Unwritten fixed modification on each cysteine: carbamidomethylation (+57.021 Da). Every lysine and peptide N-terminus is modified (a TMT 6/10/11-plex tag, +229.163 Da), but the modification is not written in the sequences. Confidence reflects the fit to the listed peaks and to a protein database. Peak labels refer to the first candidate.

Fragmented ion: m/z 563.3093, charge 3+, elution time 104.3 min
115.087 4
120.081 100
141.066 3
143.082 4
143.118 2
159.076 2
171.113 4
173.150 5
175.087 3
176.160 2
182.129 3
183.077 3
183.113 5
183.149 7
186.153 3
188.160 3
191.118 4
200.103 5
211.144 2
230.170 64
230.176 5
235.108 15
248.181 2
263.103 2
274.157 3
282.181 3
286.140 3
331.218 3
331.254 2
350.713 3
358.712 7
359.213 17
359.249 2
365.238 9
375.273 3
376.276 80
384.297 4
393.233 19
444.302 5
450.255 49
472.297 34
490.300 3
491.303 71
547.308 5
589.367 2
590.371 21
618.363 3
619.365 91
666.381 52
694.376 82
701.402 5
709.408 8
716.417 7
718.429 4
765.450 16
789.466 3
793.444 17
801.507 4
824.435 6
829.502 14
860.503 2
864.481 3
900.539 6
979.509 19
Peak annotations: y1 +K = 376.276 | y2 +D = 491.303 | y4 +FA = 709.408 | y5 +D = 824.435 | b1 +Y = 393.233 | b2 +G = 450.255 | b3 +P = 547.308 | b4 +F = 694.376 | b5 +V = 793.444 | b6 +A = 864.481 | b7 +D = 979.509 | y1-NH3 = 359.249 | a1 = 365.238 | a4 = 666.381 | a5 = 765.450 | internal-VA-CO = 143.118 | internal-VA = 171.113 | internal-DF-CO = 235.108 | internal-DF = 263.103 | internal-VAD = 286.140 | F immonium = 120.081 | cleaved tag = 230.170
First choice: YGPFVADFADK
Confidence: 99%
Molecular formula: C75[13C]8H120N14[15N]2O21
Monoisotopic mass: 1686.9023 Da
Intensity explained: 67%
Bonds covered: 9 of 10
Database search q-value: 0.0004
Organism: Homo sapiens
Measured neutral mass: 1686.906 Da

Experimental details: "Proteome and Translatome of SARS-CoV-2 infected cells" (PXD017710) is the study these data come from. Sample organism: Homo sapiens. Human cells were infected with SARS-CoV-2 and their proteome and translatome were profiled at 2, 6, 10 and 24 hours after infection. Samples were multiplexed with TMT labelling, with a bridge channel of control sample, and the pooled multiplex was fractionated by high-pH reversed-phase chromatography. Conditions of this sample: run type: fraction series; material: cells; fraction: 5. Digested with trypsin. How were the spectra acquired? On Q Exactive HF, using HCD.